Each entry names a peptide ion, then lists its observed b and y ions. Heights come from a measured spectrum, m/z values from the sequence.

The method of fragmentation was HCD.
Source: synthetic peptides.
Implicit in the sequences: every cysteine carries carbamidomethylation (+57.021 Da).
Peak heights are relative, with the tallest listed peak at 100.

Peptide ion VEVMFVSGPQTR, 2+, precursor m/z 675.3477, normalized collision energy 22
Mz=175.119 | int=3.0 | label=y1
Mz=229.118 | int=43.0 | label=b2
Mz=276.167 | int=2.0 | label=y2
Mz=328.187 | int=47.0 | label=b3
Mz=446.238 | int=4.0 | label=y8++
Mz=459.227 | int=16.0 | label=b4
Mz=501.278 | int=18.0 | label=y4
Mz=511.758 | int=4.0 | label=y9++
Mz=558.299 | int=63.0 | label=y5
Mz=561.292 | int=21.0 | label=y10++
Mz=606.296 | int=33.0 | label=b5
Mz=625.814 | int=3.0 | label=y11++
Mz=645.331 | int=100.0 | label=y6
Mz=705.364 | int=29.0 | label=b6
Mz=744.400 | int=56.0 | label=y7
Mz=792.396 | int=14.0 | label=b7
Mz=849.417 | int=5.0 | label=b8
Mz=891.468 | int=63.0 | label=y8
Mz=1022.509 | int=40.0 | label=y9
Mz=1121.577 | int=20.0 | label=y10
Mz=1250.620 | int=1.0 | label=y11

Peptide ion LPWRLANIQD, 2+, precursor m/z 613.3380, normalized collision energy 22
Mz=211.144 | int=7.1 | label=b2
Mz=262.103 | int=64.3 | label=y2
Mz=375.187 | int=14.3 | label=y3
Mz=426.248 | int=14.3 | label=b7++
Mz=482.790 | int=21.4 | label=b8++
Mz=489.230 | int=14.3 | label=y4
Mz=546.819 | int=100.0 | label=b9++
Mz=556.796 | int=64.3 | label=y9++
Mz=737.446 | int=28.6 | label=b6
Mz=851.489 | int=28.6 | label=b7
Mz=964.573 | int=57.1 | label=b8
Mz=1015.532 | int=14.3 | label=y8

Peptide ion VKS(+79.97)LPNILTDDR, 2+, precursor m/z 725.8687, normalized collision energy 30
Mz=175.119 | int=13.0 | label=y1
Mz=228.171 | int=34.0 | label=b2
Mz=290.146 | int=20.0 | label=y2
Mz=405.173 | int=4.0 | label=y3
Mz=506.221 | int=10.0 | label=y4
Mz=619.305 | int=15.0 | label=y5
Mz=676.334 | int=17.0 | label=y11++
Mz=732.389 | int=4.0 | label=y6
Mz=832.433 | int=6.0 | label=b7
Mz=846.432 | int=5.0 | label=y7
Mz=943.484 | int=100.0 | label=y8
Mz=1056.568 | int=22.0 | label=y9
Mz=1223.567 | int=15.0 | label=y10

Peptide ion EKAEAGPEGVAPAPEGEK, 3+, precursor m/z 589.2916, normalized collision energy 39
Mz=147.113 | int=29.0 | label=y1
Mz=258.145 | int=8.0 | label=b2
Mz=280.140 | int=6.0 | label=y5++
Mz=329.182 | int=7.0 | label=b3
Mz=333.177 | int=24.0 | label=y3
Mz=342.172 | int=2.0 | label=b7++
Mz=364.185 | int=13.0 | label=y7++
Mz=458.225 | int=3.0 | label=b4
Mz=462.219 | int=8.0 | label=y4
Mz=529.262 | int=3.0 | label=b5
Mz=559.272 | int=100.0 | label=y5
Mz=586.283 | int=9.0 | label=b6
Mz=630.309 | int=22.0 | label=y6
Mz=683.336 | int=4.0 | label=b7
Mz=727.362 | int=51.0 | label=y7
Mz=798.399 | int=13.0 | label=y8
Mz=869.400 | int=17.0 | label=b9
Mz=968.468 | int=3.0 | label=b10